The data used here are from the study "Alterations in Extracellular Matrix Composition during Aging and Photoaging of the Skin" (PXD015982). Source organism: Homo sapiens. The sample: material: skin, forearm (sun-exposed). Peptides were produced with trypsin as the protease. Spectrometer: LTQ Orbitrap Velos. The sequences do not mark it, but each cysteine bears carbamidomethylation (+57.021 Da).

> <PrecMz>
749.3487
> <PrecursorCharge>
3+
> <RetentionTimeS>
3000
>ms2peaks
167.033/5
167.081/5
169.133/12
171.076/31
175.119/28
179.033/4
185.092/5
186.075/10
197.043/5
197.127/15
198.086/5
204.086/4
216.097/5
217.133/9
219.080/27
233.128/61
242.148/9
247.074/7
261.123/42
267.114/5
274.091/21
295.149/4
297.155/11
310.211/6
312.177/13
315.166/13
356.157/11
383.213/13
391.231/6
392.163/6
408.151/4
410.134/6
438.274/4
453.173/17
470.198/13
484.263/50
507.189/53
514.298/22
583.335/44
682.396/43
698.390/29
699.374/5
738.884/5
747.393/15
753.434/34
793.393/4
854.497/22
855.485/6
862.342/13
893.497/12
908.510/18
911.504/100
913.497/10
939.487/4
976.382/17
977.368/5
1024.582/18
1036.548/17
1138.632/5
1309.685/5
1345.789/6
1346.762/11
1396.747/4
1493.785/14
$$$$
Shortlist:
1) DMPYMDPSGNNLGTAVVTAHR 0.99
Modifications: none
Calculated mass: 2245.0256 Da
Mass error: -0.6 ppm
Stretches of unproven order: D1-M2, P3-Y4, M5-D6, G9-N10, G13-T14
What each peak is: y1 (175.12); y2 (312.18); y3 (383.21); y4 (484.26); y5 (583.34); y6 (682.40); y7 (753.43); y9 (911.50); y10 (1024.58); y11 (1138.63); y13 (1309.69); y14 (1396.75); y15 (1493.79); y15++ (747.39); b2 (247.07); b4 (507.19); y2-NH3 (295.15); y9-H2O (893.50); y15-NH3++ (738.88); a2 (219.08); int(PS-H2O) (167.08); int(PS) (185.09); int(PY-CO) (233.13); int(PY) (261.12); int(PSGN) (356.16); int(MPY) (392.16); int(YMD) (410.13); int(PSGNN) (470.20)
Further peaks fit a co-eluting peptide: QSVFPFESGKPFK [z=2] - b2 (216.10); b3 (315.17); y3 (391.23); y8 (939.49); y9 (1036.55)